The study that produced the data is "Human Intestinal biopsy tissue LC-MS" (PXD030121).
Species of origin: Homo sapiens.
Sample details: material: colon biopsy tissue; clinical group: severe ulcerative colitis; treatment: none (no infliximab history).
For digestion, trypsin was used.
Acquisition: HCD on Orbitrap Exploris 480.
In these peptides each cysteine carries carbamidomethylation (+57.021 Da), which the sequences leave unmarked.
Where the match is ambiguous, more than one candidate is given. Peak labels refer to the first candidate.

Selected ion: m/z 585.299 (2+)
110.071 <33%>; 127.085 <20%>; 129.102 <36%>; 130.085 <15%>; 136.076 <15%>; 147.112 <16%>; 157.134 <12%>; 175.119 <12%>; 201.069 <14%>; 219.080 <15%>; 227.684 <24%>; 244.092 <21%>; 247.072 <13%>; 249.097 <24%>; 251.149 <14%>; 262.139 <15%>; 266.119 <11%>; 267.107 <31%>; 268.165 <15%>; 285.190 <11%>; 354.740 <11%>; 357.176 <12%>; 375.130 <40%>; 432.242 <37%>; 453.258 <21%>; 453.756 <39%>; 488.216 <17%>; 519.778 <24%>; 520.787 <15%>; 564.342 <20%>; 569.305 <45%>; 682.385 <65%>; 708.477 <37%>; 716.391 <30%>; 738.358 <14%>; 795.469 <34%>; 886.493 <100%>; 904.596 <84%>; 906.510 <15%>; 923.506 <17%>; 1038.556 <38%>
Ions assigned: 147.112 y1; 262.139 y2; 432.242 y4; 569.305 y5; 682.385 y6; 795.469 y7; 1038.556 y9; 519.778 y9++; 247.072 b2; 375.130 b3; 488.216 b4; 738.358 b6; 129.102 y1-H2O; 130.085 y1-NH3; 906.510 y8-NH3; 453.258 y8-H2O++; 453.756 y8-NH3++; 219.080 a2; 244.092 int(DQ); 251.149 int(LH); 357.176 int(DQI); 110.071 H immonium
Likeliest peptide: MDQILHGLDK
Certainty: 0.99
Monoisotopic mass: 1168.5910 Da | Intensity explained: 53% | Backbone bonds with an ion: 8 of 9 | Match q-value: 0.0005 | Source protein: Argininosuccinate lyase (ASL, P04424) | Residues: 60-69 | Species: Homo sapiens | Observed mass: 1168.583 Da | Residues whose order the peaks leave open: G7-L8